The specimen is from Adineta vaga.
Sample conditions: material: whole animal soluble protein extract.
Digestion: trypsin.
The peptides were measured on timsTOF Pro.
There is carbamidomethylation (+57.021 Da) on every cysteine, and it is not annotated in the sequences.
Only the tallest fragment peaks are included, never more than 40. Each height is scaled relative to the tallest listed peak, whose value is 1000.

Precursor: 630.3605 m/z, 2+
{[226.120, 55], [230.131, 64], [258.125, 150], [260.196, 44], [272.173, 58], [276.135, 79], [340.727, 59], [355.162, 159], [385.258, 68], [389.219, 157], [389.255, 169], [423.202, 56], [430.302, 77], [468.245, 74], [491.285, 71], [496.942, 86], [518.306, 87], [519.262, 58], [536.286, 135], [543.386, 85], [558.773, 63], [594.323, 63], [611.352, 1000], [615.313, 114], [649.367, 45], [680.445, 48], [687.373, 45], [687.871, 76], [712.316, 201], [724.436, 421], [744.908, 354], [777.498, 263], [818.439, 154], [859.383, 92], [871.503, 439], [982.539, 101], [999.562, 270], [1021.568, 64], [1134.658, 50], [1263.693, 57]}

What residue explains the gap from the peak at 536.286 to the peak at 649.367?
It works out to 113.081, which fits leucine or isoleucine (L/I) (residue mass 113.084).

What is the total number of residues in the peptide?
The peptide is 10 residues long.

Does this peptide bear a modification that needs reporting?
No, none.

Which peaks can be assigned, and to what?
y2 +PR at 272.17, y3 +L at 385.26, y5 +PE at 611.35, y6 +L at 724.44, y7 +F at 871.50, y8 +Q at 999.56, b3 +IFQ at 389.22, b4 +F at 536.29, b5 +L at 649.37, y5-NH3 at 594.32, y8-NH3 at 982.54, y8-H2O++ at 491.29, b4-NH3 at 519.26, int FQ at 276.14, int FQF at 423.20

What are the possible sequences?
IFQFLPELPR [99%]